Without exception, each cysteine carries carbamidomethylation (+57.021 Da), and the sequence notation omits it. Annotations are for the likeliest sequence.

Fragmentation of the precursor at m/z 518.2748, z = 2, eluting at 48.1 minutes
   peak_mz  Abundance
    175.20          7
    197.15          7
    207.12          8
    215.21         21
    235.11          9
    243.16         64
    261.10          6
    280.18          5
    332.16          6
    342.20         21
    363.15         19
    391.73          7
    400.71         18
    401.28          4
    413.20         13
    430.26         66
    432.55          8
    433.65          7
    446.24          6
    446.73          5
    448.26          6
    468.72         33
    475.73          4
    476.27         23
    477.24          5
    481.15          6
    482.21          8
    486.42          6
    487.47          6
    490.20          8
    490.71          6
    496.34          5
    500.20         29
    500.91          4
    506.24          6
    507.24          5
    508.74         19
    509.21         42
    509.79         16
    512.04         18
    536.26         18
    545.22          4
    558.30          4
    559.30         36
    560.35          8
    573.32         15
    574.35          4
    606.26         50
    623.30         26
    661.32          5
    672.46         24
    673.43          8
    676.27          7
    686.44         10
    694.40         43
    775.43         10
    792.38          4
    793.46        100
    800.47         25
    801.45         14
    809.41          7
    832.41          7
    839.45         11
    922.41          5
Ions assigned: 332.16 (y3), 536.26 (y5), 623.30 (y6), 694.40 (y7), 793.46 (y8), 922.41 (y9), 243.16 (b2), 342.20 (b3), 413.20 (b4), 500.20 (b5), 832.41 (b8), 606.26 (y6-NH3), 775.43 (y8-H2O), 482.21 (b5-H2O), 215.21 (a2), 509.21 (prec-H2O++)
Peptide matches:
- IEVASGFQGK [0.99]
Chemical formula: C46H74N12O15
Calculated mass: 1034.5397 Da
Precursor mass error: -4.5 ppm
Explained intensity: 46%
Backbone bonds with an ion: 7 of 9
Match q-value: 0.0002
Taxon: Prymnesium parvum
Residues the ladder does not order: G6-F7, G9-K10

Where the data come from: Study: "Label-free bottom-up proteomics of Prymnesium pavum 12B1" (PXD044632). Sample from Prymnesium parvum. Sample details: strain: 12B1; material: lyophilized cell pellet; extract: tryptic peptides (urea/SDS lysate). The protein sample was treated with trypsin for digestion. Fragmentation: CID; instrument: Orbitrap Fusion. Expect fragment mass errors of up to 0.5 m/z.